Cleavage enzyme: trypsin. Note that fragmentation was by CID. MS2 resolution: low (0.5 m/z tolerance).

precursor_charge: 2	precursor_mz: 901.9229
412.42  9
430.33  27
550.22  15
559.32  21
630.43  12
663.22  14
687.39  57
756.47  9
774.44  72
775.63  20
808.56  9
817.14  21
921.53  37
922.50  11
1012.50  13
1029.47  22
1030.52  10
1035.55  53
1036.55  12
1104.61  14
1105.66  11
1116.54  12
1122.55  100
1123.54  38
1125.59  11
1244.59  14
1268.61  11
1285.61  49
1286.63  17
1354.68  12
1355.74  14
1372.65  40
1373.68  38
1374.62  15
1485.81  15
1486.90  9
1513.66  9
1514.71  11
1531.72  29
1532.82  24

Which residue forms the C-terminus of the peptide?
Arginine, i.e. R.

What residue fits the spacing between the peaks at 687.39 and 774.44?
Difference 87.05, in line with serine (S) (residue mass 87.03).

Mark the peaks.
430.33,y4
559.32,y5
630.43,y6
663.22,b6-18
687.39,y7
756.47,y8-18
774.44,y8
775.63,y8 M+1
817.14,y15^2
921.53,y9
922.50,y9 M+1
1012.50,b9-17
1029.47,b9
1030.52,b9 M+1
1035.55,y10
1036.55,y10 M+1
1104.61,y11-18
1105.66,y11-18 M+1
1116.54,b10
1122.55,y11
1123.54,y11 M+1
1244.59,b12
1268.61,y12-17
1285.61,y12
1286.63,y12 M+1
1354.68,y13-18
1372.65,y13
1485.81,y14
1486.90,y14 M+1
1513.66,b15-18
1514.71,b15-17
1531.72,b15
1532.82,b15 M+1

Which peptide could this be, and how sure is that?
VAM[+15.9949]LSYSNFSGAEGTPR, near certain, 99%